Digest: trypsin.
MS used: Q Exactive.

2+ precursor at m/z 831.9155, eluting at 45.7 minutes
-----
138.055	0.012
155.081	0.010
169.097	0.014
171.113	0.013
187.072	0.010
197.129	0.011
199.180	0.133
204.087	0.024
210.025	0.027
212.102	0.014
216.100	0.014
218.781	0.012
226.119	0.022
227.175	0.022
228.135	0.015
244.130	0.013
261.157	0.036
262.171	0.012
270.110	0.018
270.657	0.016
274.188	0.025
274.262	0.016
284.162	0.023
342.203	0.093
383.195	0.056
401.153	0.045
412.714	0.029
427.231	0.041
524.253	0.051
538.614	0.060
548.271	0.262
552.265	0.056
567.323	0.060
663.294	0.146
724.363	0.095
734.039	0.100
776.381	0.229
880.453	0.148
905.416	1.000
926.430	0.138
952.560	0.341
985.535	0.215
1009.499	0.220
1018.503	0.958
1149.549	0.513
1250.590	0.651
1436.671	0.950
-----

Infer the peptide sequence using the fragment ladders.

Converting the precursor at m/z 831.9155 (2+) to neutral mass gives 1661.816 Da.

Here is the y series, read from the C-terminus and starting from water plus a proton (19.018):
y2 261.157: +242.139 = perhaps E + L/I, or K + N (order unknown)
y? 548.271: +287.114 = perhaps T + W (order unknown)
y? 663.294: +115.023 = D
y? 776.381: +113.087 = L/I
y? 905.416: +129.035 = E
y? 1018.503: +113.087 = L/I
y? 1149.549: +131.046 = M
y? 1250.590: +101.041 = T
y? 1436.671: +186.081 = perhaps W, or A + D, or E + G, or S + V (order unknown)
Step from the final y ion to the whole peptide (MH+): 226.15 = a mass that would fit L/I + L/I

b series read N-terminus first; origin at a proton (1.007):
b2 227.175: +226.168 = a mass that would fit L/I + L/I
b3 342.203: +115.028 = D

From b 342.203, y 1250.590 and the neutral mass: 71.04 = A

So far the sequence reads [226.168 Da]DATMLELD[287.114 Da][242.139 Da], with masses in place of the unread parts. Mass does not tell L from I, so L stands for either.

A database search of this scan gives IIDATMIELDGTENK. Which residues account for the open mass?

Gap 226.168 -> II (226.168)
Gap 287.114 -> GTE (287.112)
Gap 242.139 -> NK (242.138)
Total: 1661.818 Da calculated, 1661.816 Da from the precursor.

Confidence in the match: 99%
Explained peaks: y2 (261.157), y5 (548.271), y6 (663.294), y7 (776.381), y8 (905.416), y9 (1018.503), y10 (1149.549), y11 (1250.590), y13 (1436.671), b2 (227.175), b3 (342.203), y2-NH3 (244.130), a2 (199.180), int(DA) (187.072)